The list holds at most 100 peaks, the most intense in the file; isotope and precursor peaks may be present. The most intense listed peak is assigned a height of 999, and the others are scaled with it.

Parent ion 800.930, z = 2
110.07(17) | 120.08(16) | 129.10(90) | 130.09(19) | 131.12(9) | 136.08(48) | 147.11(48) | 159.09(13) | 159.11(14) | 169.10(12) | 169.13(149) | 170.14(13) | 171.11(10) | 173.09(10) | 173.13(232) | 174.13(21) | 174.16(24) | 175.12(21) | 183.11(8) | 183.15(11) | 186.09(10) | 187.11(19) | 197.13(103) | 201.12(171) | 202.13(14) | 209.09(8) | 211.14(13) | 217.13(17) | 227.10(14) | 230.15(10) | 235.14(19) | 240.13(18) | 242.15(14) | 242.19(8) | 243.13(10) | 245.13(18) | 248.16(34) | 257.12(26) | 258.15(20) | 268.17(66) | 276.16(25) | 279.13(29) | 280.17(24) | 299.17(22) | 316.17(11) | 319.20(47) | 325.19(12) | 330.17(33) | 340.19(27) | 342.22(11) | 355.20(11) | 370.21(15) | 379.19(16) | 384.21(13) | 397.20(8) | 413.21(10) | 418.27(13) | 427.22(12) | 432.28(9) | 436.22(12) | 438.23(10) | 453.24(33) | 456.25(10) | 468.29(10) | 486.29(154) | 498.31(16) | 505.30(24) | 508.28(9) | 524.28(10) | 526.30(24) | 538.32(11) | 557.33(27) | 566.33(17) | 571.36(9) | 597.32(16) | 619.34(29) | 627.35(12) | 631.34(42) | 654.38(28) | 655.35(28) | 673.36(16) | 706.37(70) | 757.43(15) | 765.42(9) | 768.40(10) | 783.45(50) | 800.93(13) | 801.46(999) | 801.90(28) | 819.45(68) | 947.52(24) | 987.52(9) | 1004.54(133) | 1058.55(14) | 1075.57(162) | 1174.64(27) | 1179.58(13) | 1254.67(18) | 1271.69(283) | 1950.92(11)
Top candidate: SLEPVAGQLSNSVATK (99%)
Mods: none
Elemental formula: C68H117N19O25
Share of listed intensity explained: 54%
Cleavages seen: 14 of 15
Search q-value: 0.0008
Protein match: Enhancer of mRNA-decapping protein 4 (Edc4, Q3UJB9)
Residues: 1063-1078
Species: Mus musculus
Measured neutral mass: 1599.845 Da
Residues the ladder does not order: S1-L2
Ions assigned: {"129.10": "y1-H2O", "130.09": "y1-NH3", "147.11": "y1", "159.11": "int(SV-CO)", "169.10": "int(SV-H2O)", "169.13": "int(PV-CO)", "170.14": "int(PV-CO) iso1", "171.11": "int(VA)", "173.13": "a2", "174.13": "a2 iso1", "183.11": "b2-H2O", "186.09": "int(GQ)", "187.11": "int(SV)", "197.13": "int(PV)", "201.12": "b2", "202.13": "b2 iso1", "209.09": "int(EP-H2O)", "227.10": "int(EP)", "230.15": "y2-H2O", "240.13": "int(SVA-H2O)", "242.15": "int(QL)", "243.13": "int(LE)", "248.16": "y2", "257.12": "int(AGQ)", "258.15": "int(SVA)", "268.17": "int(PVA)", "299.17": "int(GQL)", "319.20": "y3", "325.19": "int(PVAG)", "330.17": "b3", "340.19": "int(LEP)", "370.21": "int(AGQL)", "418.27": "y4", "427.22": "b4", "453.24": "int(PVAGQ)", "505.30": "y5", "508.28": "b5-H2O", "566.33": "int(PVAGQL)", "597.32": "b6", "619.34": "y6", "627.35": "y13-H2O^2", "706.37": "y7", "800.93": "precursor^2", "819.45": "y8", "947.52": "y9", "1004.54": "y10", "1058.55": "y11-NH3", "1075.57": "y11", "1174.64": "y12", "1254.67": "y13-NH3", "1271.69": "y13"}

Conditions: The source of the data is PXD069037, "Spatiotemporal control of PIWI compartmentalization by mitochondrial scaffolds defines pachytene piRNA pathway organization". Sample organism: Mus musculus. The proteins were cleaved with trypsin. Data acquired on Q Exactive. Multiply charged fragments may be listed at their singly charged m/z, since the data were charge-deconvoluted.